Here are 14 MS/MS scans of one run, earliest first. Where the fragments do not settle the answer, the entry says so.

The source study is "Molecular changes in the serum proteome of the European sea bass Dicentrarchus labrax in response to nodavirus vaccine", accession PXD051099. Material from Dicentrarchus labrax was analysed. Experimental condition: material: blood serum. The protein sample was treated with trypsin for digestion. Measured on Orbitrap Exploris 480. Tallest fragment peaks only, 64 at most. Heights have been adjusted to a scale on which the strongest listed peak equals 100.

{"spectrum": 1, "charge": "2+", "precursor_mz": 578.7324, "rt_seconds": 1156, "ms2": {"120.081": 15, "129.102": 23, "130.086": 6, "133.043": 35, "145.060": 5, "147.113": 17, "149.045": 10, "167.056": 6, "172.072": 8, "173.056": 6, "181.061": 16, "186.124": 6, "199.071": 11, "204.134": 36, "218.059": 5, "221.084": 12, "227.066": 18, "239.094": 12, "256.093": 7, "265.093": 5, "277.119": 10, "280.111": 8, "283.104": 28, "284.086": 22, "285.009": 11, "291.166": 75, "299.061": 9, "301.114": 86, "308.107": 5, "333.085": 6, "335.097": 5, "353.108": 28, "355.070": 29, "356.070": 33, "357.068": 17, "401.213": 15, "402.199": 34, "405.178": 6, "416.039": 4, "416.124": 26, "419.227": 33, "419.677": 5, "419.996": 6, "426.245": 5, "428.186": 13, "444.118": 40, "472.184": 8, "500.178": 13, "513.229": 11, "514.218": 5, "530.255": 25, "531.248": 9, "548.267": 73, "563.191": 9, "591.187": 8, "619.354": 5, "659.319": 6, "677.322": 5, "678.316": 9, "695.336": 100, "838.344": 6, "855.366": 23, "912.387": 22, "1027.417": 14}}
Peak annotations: Imm-F at 120.081, y1-H2O at 129.102, y1-NH3 at 130.086, Imm-C(cam) at 133.043, internal SG at 145.060, y1 at 147.113, internal N(deam)G at 173.056, y2-H2O at 186.124, y2 at 204.134, internal GC(cam) at 218.059, b2-H2O at 227.066, internal FE at 277.119, internal C(cam)F-CO at 280.111, b3-H2O at 284.086, y3 at 291.166, internal C(cam)F at 308.107, internal N(deam)GC(cam) at 333.085, y4-H2O at 401.213, y4-NH3 at 402.199, internal FEQ at 405.178, y4 at 419.227, y7-NH3²⁺ at 419.677, y7²⁺ at 428.186, b4-H2O at 444.118, y5-H2O at 530.255, y5 at 548.267, b5-H2O at 591.187, y6-H2O at 677.322, y6-NH3 at 678.316, y6 at 695.336, y7-NH3 at 838.344, y7 at 855.366, y8 at 912.387, y9 at 1027.417
Proposed peptide: EN(deam)GC(cam)FEQSGK 99%
Modifications: deamidation on N2 and carbamidomethylation on C4
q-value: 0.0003

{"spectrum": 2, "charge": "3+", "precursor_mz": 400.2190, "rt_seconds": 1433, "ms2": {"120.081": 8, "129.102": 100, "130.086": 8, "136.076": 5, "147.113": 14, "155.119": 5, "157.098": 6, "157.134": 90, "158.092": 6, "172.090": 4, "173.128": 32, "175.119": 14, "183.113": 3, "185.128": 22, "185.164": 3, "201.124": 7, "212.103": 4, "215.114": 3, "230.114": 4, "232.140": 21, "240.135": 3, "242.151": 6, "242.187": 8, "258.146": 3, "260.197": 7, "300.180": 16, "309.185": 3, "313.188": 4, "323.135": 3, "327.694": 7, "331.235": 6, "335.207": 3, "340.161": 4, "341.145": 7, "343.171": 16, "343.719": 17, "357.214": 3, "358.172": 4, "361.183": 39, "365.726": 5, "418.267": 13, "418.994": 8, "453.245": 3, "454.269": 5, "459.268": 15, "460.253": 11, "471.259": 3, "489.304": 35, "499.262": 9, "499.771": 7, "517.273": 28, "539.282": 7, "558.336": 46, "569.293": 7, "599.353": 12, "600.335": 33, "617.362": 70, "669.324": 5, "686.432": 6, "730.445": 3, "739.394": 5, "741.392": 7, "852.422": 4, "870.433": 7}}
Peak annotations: y1-NH3 at 158.092, y3-H2O²⁺ at 172.090, a2 at 173.128, y1 at 175.119, b2-H2O at 183.113, b2 at 201.124, y2-NH3 at 215.114, y2 at 232.140, y3-H2O at 343.171, internal VKE at 357.214, y3 at 361.183, y4 at 460.253, y5-H2O at 499.262, y9²⁺ at 499.771, y5 at 517.273, b5 at 569.293, b7 at 739.394, y7 at 741.392, y8-H2O at 852.422, y8 at 870.433
Proposed peptide: TVKEE(-h2o)LGVEGR 65%; alternatively TVKE(-h2o)ELGVEGR 20%
The peaks do not settle the modification site.

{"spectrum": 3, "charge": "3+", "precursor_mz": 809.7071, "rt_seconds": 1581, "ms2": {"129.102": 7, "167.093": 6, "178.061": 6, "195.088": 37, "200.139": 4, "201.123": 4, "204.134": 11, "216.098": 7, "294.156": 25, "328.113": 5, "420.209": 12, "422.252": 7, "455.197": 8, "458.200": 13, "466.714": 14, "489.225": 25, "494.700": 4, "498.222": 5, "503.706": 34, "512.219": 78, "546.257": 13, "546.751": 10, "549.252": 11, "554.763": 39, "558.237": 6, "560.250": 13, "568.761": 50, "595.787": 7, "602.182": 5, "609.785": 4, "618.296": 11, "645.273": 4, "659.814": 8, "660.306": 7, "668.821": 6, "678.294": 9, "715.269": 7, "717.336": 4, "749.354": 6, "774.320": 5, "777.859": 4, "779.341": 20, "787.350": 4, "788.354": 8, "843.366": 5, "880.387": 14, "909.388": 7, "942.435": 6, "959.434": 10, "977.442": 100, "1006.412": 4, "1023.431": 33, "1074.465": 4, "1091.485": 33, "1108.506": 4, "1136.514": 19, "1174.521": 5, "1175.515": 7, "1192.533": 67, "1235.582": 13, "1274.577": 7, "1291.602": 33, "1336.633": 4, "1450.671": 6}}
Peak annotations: y1-H2O at 129.102, y3²⁺ at 167.093, b2 at 195.088, internal VT at 201.123, y2 at 204.134, internal TN at 216.098, b3 at 294.156, internal PDD at 328.113, y4 at 420.209, b4 at 422.252, b8²⁺ at 455.197, y9²⁺ at 489.225, b9-NH3²⁺ at 503.706, b9²⁺ at 512.219, y5 at 549.252, internal PTTEE at 558.237, b10-NH3²⁺ at 560.250, b10²⁺ at 568.761, b11-NH3²⁺ at 609.785, b11²⁺ at 618.296, internal PTTEES at 645.273, b12-H2O²⁺ at 659.814, b12-NH3²⁺ at 660.306, b12²⁺ at 668.821, y6 at 678.294, internal PDDC(cam)NL at 715.269, b7 at 749.354, y7 at 779.341, y8 at 880.387, b8 at 909.388, y9-H2O at 959.434, y9 at 977.442, b9-NH3 at 1006.412, b9 at 1023.431, y10-NH3 at 1074.465, y10 at 1091.485, y20-NH3²⁺ at 1108.506, b10 at 1136.514, y11-H2O at 1174.521, y11-NH3 at 1175.515, y11 at 1192.533, b11 at 1235.582, y12-NH3 at 1274.577, y12 at 1291.602, b12 at 1336.633, b13 at 1450.671
Proposed peptide: GHVKPDDC(cam)NLVTNPTTEESEGK 75%

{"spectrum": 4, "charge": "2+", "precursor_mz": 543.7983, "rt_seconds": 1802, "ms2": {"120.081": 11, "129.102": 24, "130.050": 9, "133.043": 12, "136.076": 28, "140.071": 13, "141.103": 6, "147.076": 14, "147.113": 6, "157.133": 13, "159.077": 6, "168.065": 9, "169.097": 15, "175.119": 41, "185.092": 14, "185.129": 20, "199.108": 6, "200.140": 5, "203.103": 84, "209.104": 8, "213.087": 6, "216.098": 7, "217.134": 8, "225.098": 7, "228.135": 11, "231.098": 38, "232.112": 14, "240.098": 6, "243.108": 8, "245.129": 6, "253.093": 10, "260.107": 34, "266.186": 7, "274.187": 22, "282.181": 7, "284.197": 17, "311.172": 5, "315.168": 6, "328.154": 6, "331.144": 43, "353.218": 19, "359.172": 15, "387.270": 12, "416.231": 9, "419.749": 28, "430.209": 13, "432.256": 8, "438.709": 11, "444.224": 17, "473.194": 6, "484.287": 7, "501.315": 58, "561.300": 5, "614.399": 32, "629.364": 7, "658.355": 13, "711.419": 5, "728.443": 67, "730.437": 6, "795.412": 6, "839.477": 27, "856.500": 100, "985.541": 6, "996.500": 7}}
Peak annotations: y1 at 175.119, internal NI-CO at 200.140, a2 at 203.103, b2-H2O at 213.087, internal NI at 228.135, b2 at 231.098, internal QN at 243.108, y2 at 274.187, y3 at 387.270, b4 at 473.194, y4-NH3 at 484.287, y4 at 501.315, y5 at 614.399, y6-NH3 at 711.419, y6 at 728.443, y7-NH3 at 839.477, y7 at 856.500, y8 at 985.541
Proposed peptide: TQ(deam)QNINIVR 99%
Modifications: deamidation on Q2
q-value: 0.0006
Organism: Dicentrarchus labrax

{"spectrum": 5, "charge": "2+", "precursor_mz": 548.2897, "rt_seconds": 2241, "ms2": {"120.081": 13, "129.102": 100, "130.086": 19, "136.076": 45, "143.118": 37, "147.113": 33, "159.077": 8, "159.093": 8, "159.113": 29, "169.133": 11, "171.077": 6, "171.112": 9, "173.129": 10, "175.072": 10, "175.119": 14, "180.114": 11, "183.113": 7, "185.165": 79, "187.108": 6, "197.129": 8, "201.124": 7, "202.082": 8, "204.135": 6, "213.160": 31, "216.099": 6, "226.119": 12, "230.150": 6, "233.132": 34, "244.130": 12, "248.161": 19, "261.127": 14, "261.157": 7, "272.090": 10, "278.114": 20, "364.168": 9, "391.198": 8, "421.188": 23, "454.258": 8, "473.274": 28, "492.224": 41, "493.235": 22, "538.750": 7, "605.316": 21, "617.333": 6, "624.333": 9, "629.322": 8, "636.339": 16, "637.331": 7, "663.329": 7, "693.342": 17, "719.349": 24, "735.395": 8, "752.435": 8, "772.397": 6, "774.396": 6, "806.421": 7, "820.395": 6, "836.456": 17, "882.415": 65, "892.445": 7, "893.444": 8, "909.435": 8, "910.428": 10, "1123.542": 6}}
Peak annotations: y1-H2O at 129.102, y1-NH3 at 130.086, Imm-Y at 136.076, y1 at 147.113, a2 at 185.165, y2-NH3 at 187.108, y2 at 204.135, b2 at 213.160, y3 at 364.168, internal IYN at 391.198, y4 at 421.188, y5 at 492.224, y6 at 605.316, y7 at 719.349, y8 at 882.415
Proposed peptide: VIYNIAGC(cam)GK picked at isotope +1 99%
Modifications: carbamidomethylation on C8
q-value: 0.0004

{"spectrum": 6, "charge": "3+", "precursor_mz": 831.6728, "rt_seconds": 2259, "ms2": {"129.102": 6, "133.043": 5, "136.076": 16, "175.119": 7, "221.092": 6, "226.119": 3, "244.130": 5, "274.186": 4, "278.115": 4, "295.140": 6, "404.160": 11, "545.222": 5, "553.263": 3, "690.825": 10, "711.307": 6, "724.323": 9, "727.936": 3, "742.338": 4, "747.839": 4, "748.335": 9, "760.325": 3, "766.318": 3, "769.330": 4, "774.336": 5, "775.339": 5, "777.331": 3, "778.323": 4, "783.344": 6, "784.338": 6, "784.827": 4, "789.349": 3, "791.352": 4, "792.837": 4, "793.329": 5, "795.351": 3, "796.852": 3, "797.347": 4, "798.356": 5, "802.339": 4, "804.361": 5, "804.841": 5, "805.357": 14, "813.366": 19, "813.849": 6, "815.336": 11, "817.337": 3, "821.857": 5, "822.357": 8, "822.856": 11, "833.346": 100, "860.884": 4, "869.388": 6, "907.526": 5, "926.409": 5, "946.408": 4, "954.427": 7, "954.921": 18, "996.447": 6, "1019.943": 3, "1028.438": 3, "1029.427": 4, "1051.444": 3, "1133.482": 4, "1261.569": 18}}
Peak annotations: Imm-C(cam) at 133.043, Imm-Y at 136.076, y1 at 175.119, b2 at 221.092, b3 at 278.115, y10²⁺ at 690.825, y11²⁺ at 748.335, y12-NH3²⁺ at 796.852, y12-NH3²⁺ 13C at 797.347, y12²⁺ at 805.357, y13²⁺ at 869.388, y14²⁺ at 926.409, y15-NH3²⁺ at 946.408, y15²⁺ at 954.921, y16²⁺ at 1028.438
Proposed peptide: YGGC(cam)M(ox)GNQNN(deam)FENEREC(cam)LQR 50%; alternatively YGGC(cam)M(ox)GNQN(deam)NFENEREC(cam)LQR 25%; alternatively YGGC(cam)M(ox)GNQNNFENEREC(cam)LQ(deam)R 10%; alternatively YGGC(cam)M(ox)GNQNNFEN(deam)EREC(cam)LQR 10%
The peaks do not settle the modification site.
Organism: Dicentrarchus labrax

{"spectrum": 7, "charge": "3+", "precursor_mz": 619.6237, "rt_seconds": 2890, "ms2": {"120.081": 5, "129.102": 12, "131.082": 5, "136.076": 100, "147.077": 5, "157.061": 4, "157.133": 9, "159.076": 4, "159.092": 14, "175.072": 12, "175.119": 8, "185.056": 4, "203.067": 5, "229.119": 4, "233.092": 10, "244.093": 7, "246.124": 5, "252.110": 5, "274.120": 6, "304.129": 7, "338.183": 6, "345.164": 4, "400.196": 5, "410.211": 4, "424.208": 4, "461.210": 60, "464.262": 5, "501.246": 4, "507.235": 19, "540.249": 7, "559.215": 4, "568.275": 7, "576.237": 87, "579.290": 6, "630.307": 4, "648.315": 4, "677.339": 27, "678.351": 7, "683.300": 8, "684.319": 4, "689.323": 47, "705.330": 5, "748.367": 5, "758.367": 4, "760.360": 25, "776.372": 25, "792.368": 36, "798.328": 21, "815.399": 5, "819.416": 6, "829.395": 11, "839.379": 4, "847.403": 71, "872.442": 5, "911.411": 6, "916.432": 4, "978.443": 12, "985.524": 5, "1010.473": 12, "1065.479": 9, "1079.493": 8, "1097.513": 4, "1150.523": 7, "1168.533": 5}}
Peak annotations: Imm-F at 120.081, internal SA-CO at 131.082, Imm-Y at 136.076, internal SA at 159.076, internal ID at 229.119, internal VHT at 338.183, y6²⁺ at 345.164, b3 at 400.196, b8²⁺ at 424.208, y4 at 461.210, b4 at 501.246, b10-H2O²⁺ at 540.249, y5-NH3 at 559.215, y5 at 576.237, b5-H2O at 630.307, b5 at 648.315, a6 at 677.339, y6 at 689.323, b6 at 705.330, b7-H2O at 758.367, y7 at 760.360, b7 at 776.372, a8 at 819.416, b8-H2O at 829.395, b8 at 847.403, b9 at 1010.473, b10-H2O at 1079.493, b10 at 1097.513, b11-H2O at 1150.523, b11 at 1168.533
Proposed peptide: YVHTFGAAYSAIDGNRD 99%
Modifications: none
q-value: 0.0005
Organism: Dicentrarchus labrax

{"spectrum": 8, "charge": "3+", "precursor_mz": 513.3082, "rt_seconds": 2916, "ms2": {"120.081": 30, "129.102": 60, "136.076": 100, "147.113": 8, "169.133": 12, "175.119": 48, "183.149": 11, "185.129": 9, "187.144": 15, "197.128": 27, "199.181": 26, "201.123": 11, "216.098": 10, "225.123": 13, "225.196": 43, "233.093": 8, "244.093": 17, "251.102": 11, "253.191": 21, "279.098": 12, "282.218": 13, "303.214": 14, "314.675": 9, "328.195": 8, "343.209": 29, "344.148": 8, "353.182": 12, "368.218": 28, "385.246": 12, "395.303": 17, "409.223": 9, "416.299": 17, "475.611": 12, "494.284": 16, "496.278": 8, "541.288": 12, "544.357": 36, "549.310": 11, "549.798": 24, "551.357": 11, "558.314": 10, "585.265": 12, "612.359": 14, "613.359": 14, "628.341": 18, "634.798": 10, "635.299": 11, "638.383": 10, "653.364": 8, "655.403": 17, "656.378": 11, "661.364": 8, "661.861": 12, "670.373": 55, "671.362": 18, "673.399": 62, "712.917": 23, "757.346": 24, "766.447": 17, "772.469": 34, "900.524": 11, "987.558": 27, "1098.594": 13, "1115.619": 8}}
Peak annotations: y1 at 175.119, a2 at 199.181, a3 at 282.218, y2 at 303.214, y5-H2O²⁺ at 328.195, y3 at 416.299, y12³⁺ at 475.611, y8²⁺ at 494.284, y4 at 544.357, y9-H2O²⁺ at 549.310, y9-NH3²⁺ at 549.798, b5 at 551.357, y9²⁺ at 558.314, b6 at 638.383, y11²⁺ at 656.378, y5 at 673.399, y12²⁺ at 712.917, b7 at 766.447, y6 at 772.469, y7 at 900.524, y8 at 987.558, y9-NH3 at 1098.594, y9 at 1115.619
Proposed peptide: IIT(-h2o)LQSQVEQLKR 85%
Modifications: dehydration on T3
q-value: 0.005
Organism: Dicentrarchus labrax

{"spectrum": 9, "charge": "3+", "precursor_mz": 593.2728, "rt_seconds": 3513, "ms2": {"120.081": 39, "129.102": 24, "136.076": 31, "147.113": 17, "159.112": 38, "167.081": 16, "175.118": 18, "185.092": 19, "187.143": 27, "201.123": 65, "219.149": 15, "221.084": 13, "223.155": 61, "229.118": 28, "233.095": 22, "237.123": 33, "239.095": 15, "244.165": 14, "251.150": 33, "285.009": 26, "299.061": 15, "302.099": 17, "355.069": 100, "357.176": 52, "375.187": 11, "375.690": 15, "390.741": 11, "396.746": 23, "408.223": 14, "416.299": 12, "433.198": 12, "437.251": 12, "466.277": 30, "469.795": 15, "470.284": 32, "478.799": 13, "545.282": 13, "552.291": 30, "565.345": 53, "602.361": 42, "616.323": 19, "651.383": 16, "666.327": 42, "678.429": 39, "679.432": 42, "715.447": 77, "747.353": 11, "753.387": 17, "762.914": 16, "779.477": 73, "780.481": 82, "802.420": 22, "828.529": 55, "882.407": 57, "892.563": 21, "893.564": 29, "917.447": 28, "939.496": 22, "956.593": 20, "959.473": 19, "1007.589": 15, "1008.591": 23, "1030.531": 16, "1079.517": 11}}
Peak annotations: Imm-F at 120.081, y1-H2O at 129.102, y1 at 147.113, a2 at 233.095, y4 at 408.223, y5 at 545.282, y6 at 616.323, y8 at 802.420, y9 at 917.447, y10 at 1030.531
Proposed peptide: EMSVN(deam)GELDSVAHGGFK 85%
Modifications: deamidation on N5
Organism: Dicentrarchus labrax

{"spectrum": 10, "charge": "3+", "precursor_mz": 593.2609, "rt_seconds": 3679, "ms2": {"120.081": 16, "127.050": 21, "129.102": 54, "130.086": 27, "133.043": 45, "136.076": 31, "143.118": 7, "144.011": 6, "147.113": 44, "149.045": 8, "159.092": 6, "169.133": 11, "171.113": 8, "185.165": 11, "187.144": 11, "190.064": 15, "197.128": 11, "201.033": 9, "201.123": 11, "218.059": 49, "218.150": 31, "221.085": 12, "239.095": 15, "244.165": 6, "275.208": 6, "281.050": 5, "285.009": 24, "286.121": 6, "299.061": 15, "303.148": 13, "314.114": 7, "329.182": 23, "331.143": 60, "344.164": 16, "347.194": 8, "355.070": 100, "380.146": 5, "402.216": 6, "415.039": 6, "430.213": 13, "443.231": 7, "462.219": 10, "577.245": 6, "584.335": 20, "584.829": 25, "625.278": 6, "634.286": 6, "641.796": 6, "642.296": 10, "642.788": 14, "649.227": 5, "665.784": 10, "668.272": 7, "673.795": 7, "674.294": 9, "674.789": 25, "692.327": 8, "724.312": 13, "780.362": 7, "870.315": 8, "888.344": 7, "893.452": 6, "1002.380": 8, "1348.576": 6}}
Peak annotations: y1-H2O at 129.102, y1-NH3 at 130.086, a1 at 133.043, Imm-Y at 136.076, internal GL-CO at 143.118, y1 at 147.113, internal VP-CO at 169.133, internal GL at 171.113, a2 at 190.064, internal VP at 197.128, y2-NH3 at 201.123, b2 at 218.059, y2 at 218.150, a3 at 303.148, y3-H2O at 329.182, b3 at 331.143, internal PVM(ox) at 344.164, y3 at 347.194, a4 at 402.216, b4 at 430.213, internal VPVM(ox) at 443.231, y4 at 462.219, y5 at 625.278, y11-CH4SO²⁺ at 642.788, y11-H2O²⁺ at 665.784, y11²⁺ at 674.789, y12-CH4SO²⁺ at 692.327, y12²⁺ at 724.312, y7-H2O at 888.344, y11 at 1348.576
Proposed peptide: C(cam)GLVPVM(ox)VEQYDEAK plus an aluminium ion in place of three protons (+23.958 Da), site not determined 85%

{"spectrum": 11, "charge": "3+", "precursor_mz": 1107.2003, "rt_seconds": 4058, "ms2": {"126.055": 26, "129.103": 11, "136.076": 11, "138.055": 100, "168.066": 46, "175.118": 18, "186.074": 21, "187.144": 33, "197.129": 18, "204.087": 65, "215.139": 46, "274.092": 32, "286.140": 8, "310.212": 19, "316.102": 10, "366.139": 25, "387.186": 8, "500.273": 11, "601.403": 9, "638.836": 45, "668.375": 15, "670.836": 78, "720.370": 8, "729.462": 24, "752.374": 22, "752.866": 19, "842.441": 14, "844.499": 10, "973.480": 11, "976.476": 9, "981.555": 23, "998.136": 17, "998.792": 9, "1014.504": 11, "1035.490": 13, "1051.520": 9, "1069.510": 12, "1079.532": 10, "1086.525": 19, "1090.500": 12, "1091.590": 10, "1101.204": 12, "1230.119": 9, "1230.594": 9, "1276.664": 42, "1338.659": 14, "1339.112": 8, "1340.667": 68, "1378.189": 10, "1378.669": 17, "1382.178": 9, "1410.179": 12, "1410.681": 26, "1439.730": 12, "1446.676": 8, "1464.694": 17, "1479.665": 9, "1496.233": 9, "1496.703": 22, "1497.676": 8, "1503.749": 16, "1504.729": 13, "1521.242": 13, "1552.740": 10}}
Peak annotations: Imm-Y at 136.076, y1 at 175.118, a2 at 187.144, b2-H2O at 197.129, b2 at 215.139, internal LGD at 286.140, b3-H2O at 310.212, b5 at 500.273, y5 at 601.403, y11-CH4SO²⁺ at 638.836, y11²⁺ at 670.836, y12-CH4SO²⁺ at 720.370, y6 at 729.462, y12²⁺ at 752.374, y7 at 844.499, y8 at 981.555, y27³⁺ at 1035.490, y9-NH3 at 1079.532, prec-NH3³⁺ at 1101.204, y20²⁺ at 1230.119, y11-CH4SO at 1276.664, y11 at 1340.667, y24²⁺ at 1410.179, y24²⁺ 13C at 1410.681, y12-CH4SO at 1439.730, y12 at 1503.749, y27²⁺ at 1552.740
Proposed peptide: LTLGDGSTDDNEKVEQLYPM(ox)DHDQSIILR picked at isotope +1 85%
Modifications: oxidation on M20
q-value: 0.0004
Organism: Dicentrarchus labrax

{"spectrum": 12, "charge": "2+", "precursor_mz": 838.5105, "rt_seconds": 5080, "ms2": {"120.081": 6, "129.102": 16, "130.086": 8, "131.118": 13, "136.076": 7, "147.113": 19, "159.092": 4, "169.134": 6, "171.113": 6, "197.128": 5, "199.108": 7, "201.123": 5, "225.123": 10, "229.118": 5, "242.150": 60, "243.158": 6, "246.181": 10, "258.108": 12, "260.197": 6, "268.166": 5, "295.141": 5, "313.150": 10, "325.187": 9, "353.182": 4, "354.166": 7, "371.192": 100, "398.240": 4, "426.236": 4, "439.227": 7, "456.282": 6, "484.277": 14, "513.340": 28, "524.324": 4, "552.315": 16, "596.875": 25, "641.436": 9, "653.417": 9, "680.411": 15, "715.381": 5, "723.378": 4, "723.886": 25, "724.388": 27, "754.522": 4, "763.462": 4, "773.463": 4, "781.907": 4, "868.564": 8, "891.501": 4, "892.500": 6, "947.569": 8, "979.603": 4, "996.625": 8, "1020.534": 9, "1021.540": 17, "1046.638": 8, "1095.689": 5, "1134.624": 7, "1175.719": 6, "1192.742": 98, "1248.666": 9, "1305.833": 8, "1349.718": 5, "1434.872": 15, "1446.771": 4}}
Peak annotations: y1-H2O at 129.102, y1-NH3 at 130.086, y1 at 147.113, internal PV-CO at 169.134, internal AV at 171.113, internal PV at 197.128, b2-NH3 at 225.123, b2 at 242.150, y2 at 246.181, internal QE at 258.108, internal PAV at 268.166, internal PVQ at 325.187, b3-H2O at 353.182, b3-NH3 at 354.166, b3 at 371.192, a4 at 456.282, b4 at 484.277, y5 at 513.340, internal PVQNL at 552.315, y11²⁺ at 596.875, y6 at 641.436, y12²⁺ at 653.417, internal PVQNLK at 680.411, y7 at 754.522, y8 at 868.564, y9-NH3 at 979.603, y9 at 996.625, y10 at 1095.689, y11-NH3 at 1175.719, y11 at 1192.742, y12 at 1305.833, y13 at 1434.872
Proposed peptide: IQELPVQNLKPAVVK 99%
Modifications: none
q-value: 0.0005

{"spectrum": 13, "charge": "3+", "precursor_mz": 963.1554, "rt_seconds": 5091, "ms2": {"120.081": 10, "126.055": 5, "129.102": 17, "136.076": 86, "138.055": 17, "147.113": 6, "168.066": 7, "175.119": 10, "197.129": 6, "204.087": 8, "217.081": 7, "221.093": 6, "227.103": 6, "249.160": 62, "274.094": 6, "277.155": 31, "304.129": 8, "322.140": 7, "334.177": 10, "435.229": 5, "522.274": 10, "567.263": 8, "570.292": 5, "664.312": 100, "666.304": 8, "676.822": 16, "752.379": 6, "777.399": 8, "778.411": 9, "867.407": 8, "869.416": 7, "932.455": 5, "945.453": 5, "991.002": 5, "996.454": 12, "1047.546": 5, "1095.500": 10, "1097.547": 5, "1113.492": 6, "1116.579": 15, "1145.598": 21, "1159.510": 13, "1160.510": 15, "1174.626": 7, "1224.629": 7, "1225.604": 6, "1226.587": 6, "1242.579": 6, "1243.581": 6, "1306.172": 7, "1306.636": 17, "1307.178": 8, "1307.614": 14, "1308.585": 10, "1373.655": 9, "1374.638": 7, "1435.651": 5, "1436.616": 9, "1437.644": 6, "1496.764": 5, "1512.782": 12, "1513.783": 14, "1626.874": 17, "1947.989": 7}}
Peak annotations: y1-H2O at 129.102, Imm-Y at 136.076, y1 at 147.113, internal PV at 197.129, internal YG at 221.093, internal PE at 227.103, a2 at 249.160, b2 at 277.155, internal YGT-H2O at 304.129, internal YGT at 322.140, internal LYG at 334.177, y4 at 567.263, y5 at 664.312, y6 at 777.399, y17²⁺ at 991.002, y18²⁺ at 1047.546, y9 at 1116.579, y20²⁺ at 1145.598, y22²⁺ at 1224.629, y23²⁺ at 1306.172, y13 at 1512.782, y13 13C at 1513.783
Proposed peptide: YLYGTPVITTEHPE(me)GVPEIIPPC(cam)YK 35%

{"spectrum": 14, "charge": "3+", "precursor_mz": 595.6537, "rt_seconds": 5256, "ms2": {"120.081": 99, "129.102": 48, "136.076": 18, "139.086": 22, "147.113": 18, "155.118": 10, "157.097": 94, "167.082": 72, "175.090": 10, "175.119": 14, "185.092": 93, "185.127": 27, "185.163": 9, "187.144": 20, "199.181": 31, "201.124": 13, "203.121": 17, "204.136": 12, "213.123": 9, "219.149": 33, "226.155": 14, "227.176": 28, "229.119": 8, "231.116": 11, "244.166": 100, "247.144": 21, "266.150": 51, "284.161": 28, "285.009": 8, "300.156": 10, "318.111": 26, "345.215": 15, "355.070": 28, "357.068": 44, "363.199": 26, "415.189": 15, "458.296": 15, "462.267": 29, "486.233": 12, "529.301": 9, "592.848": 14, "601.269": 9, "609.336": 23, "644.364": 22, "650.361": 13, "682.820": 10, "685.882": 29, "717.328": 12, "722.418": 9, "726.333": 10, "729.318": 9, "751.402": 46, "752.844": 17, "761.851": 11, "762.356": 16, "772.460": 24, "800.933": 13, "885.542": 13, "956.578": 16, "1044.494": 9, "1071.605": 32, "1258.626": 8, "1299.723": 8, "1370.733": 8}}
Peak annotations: y1-H2O at 129.102, y1 at 147.113, a2 at 157.097, b2-H2O at 167.082, b2 at 185.092, internal AL at 185.127, internal DI-CO at 201.124, internal VM-CO at 203.121, y2-H2O at 226.155, internal DI at 229.119, internal VM at 231.116, y2 at 244.166, b3-H2O at 266.150, b3 at 284.161, internal ADI at 300.156, internal MAD at 318.111, y3 at 345.215, y4 at 458.296, b5 at 486.233, y11²⁺ at 592.848, b6 at 601.269, y6 at 644.364, y12²⁺ at 650.361, y13²⁺ at 685.882, y14²⁺ at 751.402, y7 at 772.460, y15²⁺ at 800.933, y8 at 885.542, y9 at 956.578, y10 at 1071.605, y12 at 1299.723
Proposed peptide: (+26)-ASVMADIDALKADITPK 85%
Modifications: an acetaldehyde adduct on the N-terminus
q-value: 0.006
Organism: Dicentrarchus labrax